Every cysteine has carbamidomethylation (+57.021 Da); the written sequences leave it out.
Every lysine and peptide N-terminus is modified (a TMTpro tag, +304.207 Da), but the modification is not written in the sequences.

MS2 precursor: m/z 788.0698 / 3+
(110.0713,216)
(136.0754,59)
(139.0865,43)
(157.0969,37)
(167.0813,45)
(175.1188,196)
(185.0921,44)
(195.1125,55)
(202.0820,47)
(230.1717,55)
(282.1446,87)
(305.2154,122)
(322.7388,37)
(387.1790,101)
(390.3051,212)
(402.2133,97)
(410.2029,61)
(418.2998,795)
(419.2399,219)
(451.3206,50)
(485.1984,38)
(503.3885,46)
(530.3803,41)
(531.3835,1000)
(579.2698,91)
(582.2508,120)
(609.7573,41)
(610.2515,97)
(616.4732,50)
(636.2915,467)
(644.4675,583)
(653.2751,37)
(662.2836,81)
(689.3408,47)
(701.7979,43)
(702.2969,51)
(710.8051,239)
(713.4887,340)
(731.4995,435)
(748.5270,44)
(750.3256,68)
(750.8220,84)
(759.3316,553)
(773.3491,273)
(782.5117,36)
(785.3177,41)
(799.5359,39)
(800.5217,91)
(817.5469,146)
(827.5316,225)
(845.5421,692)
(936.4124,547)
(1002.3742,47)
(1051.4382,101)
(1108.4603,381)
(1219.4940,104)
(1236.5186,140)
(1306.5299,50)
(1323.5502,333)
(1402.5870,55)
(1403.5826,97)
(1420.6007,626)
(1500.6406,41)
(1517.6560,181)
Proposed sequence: IILSNPPSQGDYHGCPFR
ID confidence: almost certain
Error: +0.6 ppm | Bonds covered: 16 of 17 | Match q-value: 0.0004 | Observed mass: 2361.188 Da
Labelled peaks:
(110.0713,216) "imm(H)"
(136.0754,59) "imm(Y)"
(139.0865,43) "none"
(157.0969,37) "int PS-CO"
(167.0813,45) "int PS-H2O"
(175.1188,196) "y1"
(185.0921,44) "int PS"
(195.1125,55) "int PP"
(202.0820,47) "int SN"
(230.1717,55) "none"
(282.1446,87) "int PPS"
(305.2154,122) "tag ion"
(322.7388,37) "none"
(387.1790,101) "y6 2+"
(390.3051,212) "a1"
(402.2133,97) "y3-NH3"
(410.2029,61) "int PPSQ"
(418.2998,795) "b1"
(419.2399,219) "y3"
(451.3206,50) "none"
(485.1984,38) "int PSQGD"
(503.3885,46) "a2"
(530.3803,41) "none"
(531.3835,1000) "b2"
(579.2698,91) "y4"
(582.2508,120) "int PPSQGD"
(609.7573,41) "y10-H2O 2+"
(610.2515,97) "y10-NH3 2+"
(616.4732,50) "a3"
(636.2915,467) "y5"
(644.4675,583) "b3"
(653.2751,37) "y11-H2O 2+"
(662.2836,81) "y11 2+"
(689.3408,47) "none"
(701.7979,43) "y12-H2O 2+"
(702.2969,51) "y12-NH3 2+"
(710.8051,239) "y12 2+"
(713.4887,340) "b4-H2O"
(731.4995,435) "b4"
(748.5270,44) "none"
(750.3256,68) "y13-H2O 2+"
(750.8220,84) "y13-NH3 2+"
(759.3316,553) "y13 2+"
(773.3491,273) "y6"
(782.5117,36) "none"
(785.3177,41) "none"
(799.5359,39) "none"
(800.5217,91) "none"
(817.5469,146) "a5"
(827.5316,225) "b5-H2O"
(845.5421,692) "b5"
(936.4124,547) "y7"
(1002.3742,47) "none"
(1051.4382,101) "y8"
(1108.4603,381) "y9"
(1219.4940,104) "y10-NH3"
(1236.5186,140) "y10"
(1306.5299,50) "y11-NH3"
(1323.5502,333) "y11"
(1402.5870,55) "y12-H2O"
(1403.5826,97) "y12-NH3"
(1420.6007,626) "y12"
(1500.6406,41) "y13-NH3"
(1517.6560,181) "y13"

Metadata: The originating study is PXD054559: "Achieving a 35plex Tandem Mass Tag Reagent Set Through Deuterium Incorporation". Source organism: Homo sapiens. Sample conditions: material: cells. Protease: trypsin. Peptides were fragmented with HCD.